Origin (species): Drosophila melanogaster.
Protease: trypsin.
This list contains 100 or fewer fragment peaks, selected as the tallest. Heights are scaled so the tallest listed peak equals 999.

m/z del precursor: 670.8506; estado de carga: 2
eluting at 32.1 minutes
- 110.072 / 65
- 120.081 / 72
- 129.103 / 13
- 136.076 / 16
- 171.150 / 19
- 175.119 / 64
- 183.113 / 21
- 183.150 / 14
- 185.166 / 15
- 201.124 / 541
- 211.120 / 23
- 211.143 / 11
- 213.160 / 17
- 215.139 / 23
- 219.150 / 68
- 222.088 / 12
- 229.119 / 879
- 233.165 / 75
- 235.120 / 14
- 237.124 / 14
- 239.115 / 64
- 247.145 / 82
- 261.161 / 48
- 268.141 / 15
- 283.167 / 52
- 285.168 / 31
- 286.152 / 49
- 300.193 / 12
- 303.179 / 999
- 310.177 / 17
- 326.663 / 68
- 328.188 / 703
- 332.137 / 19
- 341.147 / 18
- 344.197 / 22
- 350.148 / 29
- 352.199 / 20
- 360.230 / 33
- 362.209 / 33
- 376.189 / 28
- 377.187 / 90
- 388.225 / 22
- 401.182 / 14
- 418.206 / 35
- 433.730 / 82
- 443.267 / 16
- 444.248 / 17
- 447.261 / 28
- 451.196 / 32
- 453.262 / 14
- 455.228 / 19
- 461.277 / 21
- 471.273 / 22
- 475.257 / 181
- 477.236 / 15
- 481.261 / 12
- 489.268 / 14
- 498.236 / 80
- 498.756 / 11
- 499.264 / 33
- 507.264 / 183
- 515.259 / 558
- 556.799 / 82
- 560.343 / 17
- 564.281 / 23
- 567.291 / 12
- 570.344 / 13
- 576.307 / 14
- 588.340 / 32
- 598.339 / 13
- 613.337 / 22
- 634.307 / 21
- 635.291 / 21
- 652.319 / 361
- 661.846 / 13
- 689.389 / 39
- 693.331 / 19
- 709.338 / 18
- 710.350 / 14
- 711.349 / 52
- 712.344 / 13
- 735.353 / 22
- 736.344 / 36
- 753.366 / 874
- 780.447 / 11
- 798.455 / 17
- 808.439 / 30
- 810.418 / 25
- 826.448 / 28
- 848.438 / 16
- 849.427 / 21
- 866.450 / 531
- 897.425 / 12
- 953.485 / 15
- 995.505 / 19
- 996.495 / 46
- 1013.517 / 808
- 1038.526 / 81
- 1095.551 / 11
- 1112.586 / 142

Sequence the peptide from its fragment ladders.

In neutral form, the 2+ precursor at m/z 670.8506 has a mass of 1339.687 Da.

y ladder, starting at 19.018 for water plus a proton, read from the C-terminus:
y1 175.119: +156.101 = R
y2 303.179: +128.060 = Q
y3 418.206: +115.027 = D
y4 515.259: +97.053 = P
y5 652.319: +137.060 = H
y6 753.366: +101.047 = T
y7 866.450: +113.084 = L/I
y8 1013.517: +147.067 = F
y9 1112.586: +99.069 = V
Difference between MH+ and the last y ion: 228.11 = a gap, perhaps D + L/I, or E + V, or M + P

The b ladder begins at 1.007 (a proton) and is read from the N-terminus:
b2 229.119: +228.112 = a gap, perhaps D + L/I, or E + V, or M + P
b3 328.188: +99.069 = V
b4 475.257: +147.069 = F
b5 588.340: +113.083 = L/I
b6 689.389: +101.049 = T
b7 826.448: +137.059 = H
b9 1038.526: +212.078 = a gap, perhaps D + P
Delta (MH+ - H2O - last b): 284.16 = a gap, perhaps Q + R

These steps get as far as <gap 228.112>VFLTHPDQR, leaving the gaps open. L is written for L/I.

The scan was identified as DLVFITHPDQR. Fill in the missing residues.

228.112 = DL (calculated 228.111)
The whole peptide comes to 1339.688 Da, against 1339.687 measured.

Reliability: 99%
Fragment ions:
* 303.179 = y2
* 229.119 = b2
* 753.366 = y6
* 1013.517 = y8
* 328.188 = b3
* 515.259 = y4
* 201.124 = a2
* 866.450 = y7
* 652.319 = y5
* 507.264 = y8^2+
* 475.257 = b4
* 1112.586 = y9
* 377.187 = y6^2+
* 433.730 = y7^2+
* 556.799 = y9^2+
* 247.145 = VF internal
* 1038.526 = b9
* 498.236 = y4-NH3
* 233.165 = FI-CO internal
* 120.081 = immonium F
* 326.663 = y5^2+
* 219.150 = VF-CO internal
* 110.072 = immonium H
* 175.119 = y1
* 239.115 = TH internal
* 286.152 = y2-NH3
* 261.161 = FI internal
* 996.495 = y8-NH3
* 689.389 = b6
* 736.344 = y6-NH3
* 418.206 = y3
* 362.209 = FIT internal
* 360.230 = LVF internal
* 499.264 = FITH internal
* 451.196 = THPD internal
* 588.340 = b5
* 285.168 = y2-H2O
* 808.439 = b7-H2O
* 350.148 = HPD internal
* 447.261 = a4
* 826.448 = b7
* 215.139 = IT internal
* 211.120 = TH-CO internal
* 344.197 = FIT-H2O internal
* 735.353 = y6-H2O
* 613.337 = y10^2+
* 635.291 = y5-NH3
* 849.427 = y7-NH3
* 634.307 = y5-H2O
* 461.277 = VFIT internal
* 352.199 = ITH internal
* 995.505 = y8-H2O
* 341.147 = PDQ internal
* 798.455 = a7
* 213.160 = LV internal
* 560.343 = a5
* 310.177 = b3-H2O
* 848.438 = y7-H2O
* 185.166 = LV-CO internal
* 235.120 = HP internal
* 401.182 = y3-NH3
* 661.846 = prec-H2O^2+
* 300.193 = a3
* 498.756 = y8-NH3^2+